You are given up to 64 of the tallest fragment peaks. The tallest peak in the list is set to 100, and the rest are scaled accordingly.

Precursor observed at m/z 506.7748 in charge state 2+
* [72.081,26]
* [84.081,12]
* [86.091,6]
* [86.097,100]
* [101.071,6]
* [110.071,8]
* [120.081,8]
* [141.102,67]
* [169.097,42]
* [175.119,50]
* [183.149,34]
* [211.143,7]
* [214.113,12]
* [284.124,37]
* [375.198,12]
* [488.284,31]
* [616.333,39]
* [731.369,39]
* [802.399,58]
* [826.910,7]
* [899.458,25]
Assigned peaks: y1 +R at 175.12, y3 +AE at 375.20, y4 +L at 488.28, y5 +Q at 616.33, y6 +D at 731.37, y7 +A at 802.40, y8 +P at 899.46, b2 +LP at 211.14, a2 at 183.15, int. PA-28 at 141.10, int. PA at 169.10, int. PAD at 284.12, imm(L/I) at 86.10, imm(Q) at 101.07
Peptide candidates:
- LPADQLAER (leaning)
- PLADAGIEAR (doubtful)
The evidence is split between these peptides.

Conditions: organism=Microbacterium sp. LEw-1055. The digesting enzyme was trypsin. MS instrument: Q Exactive HF.